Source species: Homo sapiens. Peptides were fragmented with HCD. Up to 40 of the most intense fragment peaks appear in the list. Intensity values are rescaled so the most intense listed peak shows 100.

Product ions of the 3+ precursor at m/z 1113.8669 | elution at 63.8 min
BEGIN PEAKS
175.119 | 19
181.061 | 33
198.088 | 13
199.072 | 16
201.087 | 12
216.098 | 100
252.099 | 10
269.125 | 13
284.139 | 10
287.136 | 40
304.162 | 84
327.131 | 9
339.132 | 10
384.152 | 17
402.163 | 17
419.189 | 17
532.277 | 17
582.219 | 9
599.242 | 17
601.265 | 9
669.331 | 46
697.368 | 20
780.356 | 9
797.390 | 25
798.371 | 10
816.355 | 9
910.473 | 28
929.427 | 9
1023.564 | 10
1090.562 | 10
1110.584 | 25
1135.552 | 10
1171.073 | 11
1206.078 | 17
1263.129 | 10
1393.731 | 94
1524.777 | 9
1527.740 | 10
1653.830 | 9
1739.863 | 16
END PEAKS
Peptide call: SQASGGEAQIAASAELESGAMPWSLLQHIDER
Confidence: 0.99
Chemical formula: C141H223N41O51S
Matched intensity: 81%
Bond coverage: 16 of 31
Order taken from the database: S1-Q2, S4-Q9, A11-E17, S18-A20, P22-W23
Peaks accounted for:
ion	m/z
y1 +R	175.119
y2 +E	304.162
y3 +D	419.189
y4 +I	532.277
y5 +H	669.331
y6 +Q	797.390
y7 +L	910.473
y8 +L	1023.564
y9 +S	1110.584
y11 +PW	1393.731
y11^2	697.368
y12 +M	1524.777
y15 +SGA	1739.863
y22^2	1206.078
b2 +SQ	216.098
b3 +A	287.136
b9	816.355
b10 +I	929.427
y3-NH3	402.163
y6-NH3	780.356
b2-H2O	198.088
b2-NH3	199.072
b3-H2O	269.125
b7-H2O	599.242
internal EA	201.087
internal PW	284.139